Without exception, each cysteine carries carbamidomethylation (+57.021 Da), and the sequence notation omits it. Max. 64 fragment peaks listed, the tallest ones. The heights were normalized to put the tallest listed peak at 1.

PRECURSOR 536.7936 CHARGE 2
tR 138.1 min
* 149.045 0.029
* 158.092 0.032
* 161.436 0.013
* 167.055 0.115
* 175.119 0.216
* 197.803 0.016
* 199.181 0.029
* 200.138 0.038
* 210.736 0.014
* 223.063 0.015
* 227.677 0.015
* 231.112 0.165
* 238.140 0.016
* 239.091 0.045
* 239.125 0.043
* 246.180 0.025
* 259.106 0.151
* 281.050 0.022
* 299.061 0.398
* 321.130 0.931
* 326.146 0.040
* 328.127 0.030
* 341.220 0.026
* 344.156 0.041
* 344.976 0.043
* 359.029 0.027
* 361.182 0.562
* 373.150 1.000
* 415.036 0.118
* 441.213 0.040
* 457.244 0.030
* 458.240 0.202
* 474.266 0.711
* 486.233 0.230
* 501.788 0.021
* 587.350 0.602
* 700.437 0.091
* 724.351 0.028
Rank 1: (pyro)-QFNLLIGER
Estimated confidence: 99%
Modified residues: cyclisation to pyroglutamate on the N-terminus | Calculated monoisotopic mass: 1071.5713 Da | Error: +1.3 ppm | Matched intensity: 66% | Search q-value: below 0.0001 | Species: Bdellovibrio bacteriovorus | Observed mass: 1071.573 Da | Stretches of unproven order: Q1-F2, G7-E8
Peak identities:
* 149.045 0.029 = ?
* 158.092 0.032 = y_1-NH3
* 161.436 0.013 = ?
* 167.055 0.115 = ?
* 175.119 0.216 = y_1
* 197.803 0.016 = ?
* 199.181 0.029 = ?
* 200.138 0.038 = ?
* 210.736 0.014 = ?
* 223.063 0.015 = ?
* 227.677 0.015 = ?
* 231.112 0.165 = a_2
* 238.140 0.016 = ?
* 239.091 0.045 = ?
* 239.125 0.043 = ?
* 246.180 0.025 = ?
* 259.106 0.151 = b_2
* 281.050 0.022 = ?
* 299.061 0.398 = ?
* 321.130 0.931 = ?
* 326.146 0.040 = ?
* 328.127 0.030 = ?
* 341.220 0.026 = int. NLL
* 344.156 0.041 = y_3-NH3
* 344.976 0.043 = ?
* 359.029 0.027 = ?
* 361.182 0.562 = y_3
* 373.150 1.000 = b_3
* 415.036 0.118 = ?
* 441.213 0.040 = ?
* 457.244 0.030 = y_4-NH3
* 458.240 0.202 = a_4
* 474.266 0.711 = y_4
* 486.233 0.230 = b_4
* 501.788 0.021 = ?
* 587.350 0.602 = y_5
* 700.437 0.091 = y_6
* 724.351 0.028 = ?

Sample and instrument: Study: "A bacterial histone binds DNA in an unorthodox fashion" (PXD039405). Sample conditions: organism: Bdellovibrio bacteriovorus; material: cells; extract: whole cell extract; method: Q Exactive, HCD, 120 min gradient. Cleaved with trypsin. The technique used to fragment the peptides was HCD.